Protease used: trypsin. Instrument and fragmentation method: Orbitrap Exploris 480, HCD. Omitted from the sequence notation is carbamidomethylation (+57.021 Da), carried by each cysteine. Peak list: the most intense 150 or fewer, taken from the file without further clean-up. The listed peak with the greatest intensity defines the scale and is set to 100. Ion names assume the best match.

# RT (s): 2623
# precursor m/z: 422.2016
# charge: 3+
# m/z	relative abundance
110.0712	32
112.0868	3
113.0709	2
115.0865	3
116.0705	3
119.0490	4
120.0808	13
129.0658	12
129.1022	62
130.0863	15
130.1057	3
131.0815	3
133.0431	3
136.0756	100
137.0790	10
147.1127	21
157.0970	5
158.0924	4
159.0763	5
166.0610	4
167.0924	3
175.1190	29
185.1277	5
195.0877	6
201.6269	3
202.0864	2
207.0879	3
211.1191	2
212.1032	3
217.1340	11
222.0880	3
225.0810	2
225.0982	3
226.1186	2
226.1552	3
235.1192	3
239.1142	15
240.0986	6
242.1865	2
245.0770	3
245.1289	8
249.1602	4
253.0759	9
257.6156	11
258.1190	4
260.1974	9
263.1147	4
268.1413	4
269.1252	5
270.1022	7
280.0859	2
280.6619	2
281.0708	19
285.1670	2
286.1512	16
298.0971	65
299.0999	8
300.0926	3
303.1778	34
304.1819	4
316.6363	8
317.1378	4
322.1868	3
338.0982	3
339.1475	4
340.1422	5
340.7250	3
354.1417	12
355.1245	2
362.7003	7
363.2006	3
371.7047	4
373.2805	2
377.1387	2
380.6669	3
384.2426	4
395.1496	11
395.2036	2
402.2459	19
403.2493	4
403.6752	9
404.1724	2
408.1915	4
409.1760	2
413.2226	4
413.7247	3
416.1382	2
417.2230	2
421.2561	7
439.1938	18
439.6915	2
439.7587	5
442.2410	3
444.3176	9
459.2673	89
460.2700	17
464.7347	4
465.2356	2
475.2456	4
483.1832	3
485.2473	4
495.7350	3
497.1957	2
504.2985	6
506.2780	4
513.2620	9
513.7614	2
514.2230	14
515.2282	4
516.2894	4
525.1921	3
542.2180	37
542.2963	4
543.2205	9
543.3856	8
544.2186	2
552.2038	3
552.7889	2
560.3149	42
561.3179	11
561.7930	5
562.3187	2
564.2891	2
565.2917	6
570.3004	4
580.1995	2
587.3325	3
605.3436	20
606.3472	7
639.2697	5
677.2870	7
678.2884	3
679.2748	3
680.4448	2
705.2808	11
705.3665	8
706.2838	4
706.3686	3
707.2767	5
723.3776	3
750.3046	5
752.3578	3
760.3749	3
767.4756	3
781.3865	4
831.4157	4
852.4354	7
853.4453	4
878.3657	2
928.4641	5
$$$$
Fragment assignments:
110.0712 imm H
112.0868 imm R-NH3
120.0808 imm F
129.1022 internal GV-CO
130.1057 internal GV-CO 13C
131.0815 internal TG-CO
133.0431 a1
136.0756 imm Y
137.0790 imm Y 13C
157.0970 internal GV
158.0924 y1-NH3
159.0763 internal TG
175.1190 y1
201.6269 y3++
217.1340 internal PF-CO
235.1192 internal HP
245.1289 internal PF
270.1022 a2
280.0859 b2-H2O
280.6619 y5++
285.1670 y2-H2O
286.1512 y2-NH3
298.0971 b2
299.0999 b2 13C
303.1778 y2
304.1819 y2 13C
377.1387 b3-H2O
395.1496 b3
402.2459 y3
403.2493 y3 13C
408.1915 internal PFY
442.2410 y4-NH3
459.2673 y4
460.2700 y4 13C
475.2456 y8-H2O++
514.2230 a4
515.2282 a4 13C
542.2180 b4
543.2205 b4 13C
544.2186 b4 13C2
560.3149 y5
561.3179 y5 13C
562.3187 y5 13C2
677.2870 a5
678.2884 a5 13C
705.2808 b5
705.3665 y6-H2O
706.2838 b5 13C
706.3686 y6-H2O 13C
723.3776 y6
852.4354 y7-H2O
853.4453 y7-H2O 13C
Proposed sequence: CHPFYTGVQR [confident]
Modifications: only the fixed ones
Calculated monoisotopic mass: 1263.5819 Da
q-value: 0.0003
Precursor neutral mass: 1263.583 Da
Stretches of unproven order: C1-H2